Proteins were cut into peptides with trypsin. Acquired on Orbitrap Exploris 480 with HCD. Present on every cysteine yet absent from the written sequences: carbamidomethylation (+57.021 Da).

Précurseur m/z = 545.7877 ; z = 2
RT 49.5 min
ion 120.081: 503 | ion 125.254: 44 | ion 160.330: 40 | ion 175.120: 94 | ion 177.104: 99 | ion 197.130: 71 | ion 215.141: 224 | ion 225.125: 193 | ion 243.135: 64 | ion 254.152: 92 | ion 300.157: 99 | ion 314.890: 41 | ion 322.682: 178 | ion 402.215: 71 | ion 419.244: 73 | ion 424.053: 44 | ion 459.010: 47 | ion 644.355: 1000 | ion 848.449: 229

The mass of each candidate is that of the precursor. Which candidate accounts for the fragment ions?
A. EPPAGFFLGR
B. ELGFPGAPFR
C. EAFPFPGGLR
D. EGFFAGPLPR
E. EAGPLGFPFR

Candidate B. Matches (b and y ions) = 1 for A, 7 for B, 1 for C, 1 for D and 2 for E.

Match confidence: 99%
Fragment matches:
175.120  y(1)
419.244  y(3)
644.355  y(6)
322.682  y(6)²⁺
848.449  y(8)
243.135  b(2)
300.157  b(3)
402.215  y(3)-NH3
225.125  b(2)-H2O
215.141  a(2)
120.081  F immonium